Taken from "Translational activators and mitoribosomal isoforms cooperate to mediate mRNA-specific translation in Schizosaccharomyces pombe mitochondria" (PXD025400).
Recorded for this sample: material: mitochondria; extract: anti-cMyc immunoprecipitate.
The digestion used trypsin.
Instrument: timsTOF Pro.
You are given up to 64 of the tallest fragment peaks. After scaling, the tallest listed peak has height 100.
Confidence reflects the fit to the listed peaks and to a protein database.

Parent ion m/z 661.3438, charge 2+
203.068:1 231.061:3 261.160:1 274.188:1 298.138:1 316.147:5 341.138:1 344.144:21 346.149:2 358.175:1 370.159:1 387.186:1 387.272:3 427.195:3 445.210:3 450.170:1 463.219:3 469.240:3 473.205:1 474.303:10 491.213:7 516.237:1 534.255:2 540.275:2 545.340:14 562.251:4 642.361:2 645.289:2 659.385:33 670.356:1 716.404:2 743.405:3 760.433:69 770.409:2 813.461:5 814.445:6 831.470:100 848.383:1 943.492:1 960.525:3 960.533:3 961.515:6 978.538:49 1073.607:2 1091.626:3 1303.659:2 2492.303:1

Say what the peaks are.
274.188 y2
387.272 y3
474.303 y4
545.340 y5
659.385 y6
760.433 y7
831.470 y8
978.538 y9
1091.626 y10
231.061 b2
344.144 b3
491.213 b4
562.251 b5
848.383 b8
642.361 y6-NH3
743.405 y7-NH3
813.461 y8-H2O
814.445 y8-NH3
960.525 y9-H2O
961.515 y9-NH3
1073.607 y10-H2O
473.205 b4-H2O
645.289 b6-H2O
203.068 a2
316.147 a3
463.219 a4
534.255 a5
261.160 internal LF
358.175 internal ATNA

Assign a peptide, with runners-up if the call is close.
DDLFATNASIVR
Certainty: firm

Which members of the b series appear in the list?
b2, b3, b4, b5 and b8.

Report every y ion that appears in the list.
y2, y3, y4, y5, y6, y7, y8, y9 and y10.

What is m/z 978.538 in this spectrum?
The peak at m/z 978.538 comes from y9, that is, the last 9 residues (FATNASIVR), charge 1+.

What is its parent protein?
Malate dehydrogenase, mitochondrial (MDH1, Q9Y7R8), residues 116 to 127.